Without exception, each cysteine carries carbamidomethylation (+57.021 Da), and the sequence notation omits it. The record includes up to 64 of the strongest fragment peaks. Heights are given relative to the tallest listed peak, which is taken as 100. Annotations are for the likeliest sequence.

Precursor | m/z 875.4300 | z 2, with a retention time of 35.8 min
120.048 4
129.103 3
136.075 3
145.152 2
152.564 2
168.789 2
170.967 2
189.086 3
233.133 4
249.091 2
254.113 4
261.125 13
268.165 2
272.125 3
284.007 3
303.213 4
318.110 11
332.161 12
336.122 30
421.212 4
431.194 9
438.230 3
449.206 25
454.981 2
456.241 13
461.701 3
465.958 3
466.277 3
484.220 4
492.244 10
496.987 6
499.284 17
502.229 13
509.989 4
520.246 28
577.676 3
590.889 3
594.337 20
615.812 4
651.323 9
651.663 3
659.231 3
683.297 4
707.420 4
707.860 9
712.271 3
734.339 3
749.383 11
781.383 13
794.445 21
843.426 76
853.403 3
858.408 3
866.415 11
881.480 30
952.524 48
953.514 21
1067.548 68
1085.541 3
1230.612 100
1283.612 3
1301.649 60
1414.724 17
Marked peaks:
1230.612  y10+
843.426  parent-CH4SO++
1067.548  y9+
1301.649  y11+
952.524  y8+
336.122  b3+
881.480  y7+
520.246  b5+
449.206  b4+
794.445  y6+
594.337  y4+
1414.724  y12+
502.229  b5-H2O+
781.383  y13++
261.125  internal M[+15.9949]L
332.161  internal M[+15.9949]LA
318.110  b3-H2O+
749.383  y13-CH4SO++
866.415  parent-H2O++
492.244  internal SIQY
707.860  y12++
651.323  y11++
431.194  b4-H2O+
707.420  y5+
303.213  y2+
421.212  a4+
683.297  b6+
615.812  y10++
233.133  internal M[+15.9949]L-CO
129.103  y1-H2O+
466.277  y3+
1283.612  y11-H2O+
272.125  b3-CH4SO+
734.339  b7-CH4SO+
189.086  b2+
136.075  Imm-Y
249.091  internal TM[+15.9949]
Putative peptide: STM[+15.9949]LAYDASSIQYRK [0.99]
Modified residues: oxidation on M3; Chemical formula: C75H120N20O26S; Theoretical neutral mass: 1748.8403 Da; Precursor mass error: +2.9 ppm; Share of listed intensity explained: 85%; Bond coverage: 12 of 14; Protein match: Gamma-aminobutyric acid receptor subunit beta-2 (GABRB2, P47870); Position in protein: 429-443; Protein's organism: Homo sapiens; Measured neutral mass: 1748.845 Da; Order not fixed by the main ion series: S1-T2, R14-K15

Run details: Sample organism: Homo sapiens. Proteins were digested with trypsin. Peptide fragmentation: HCD.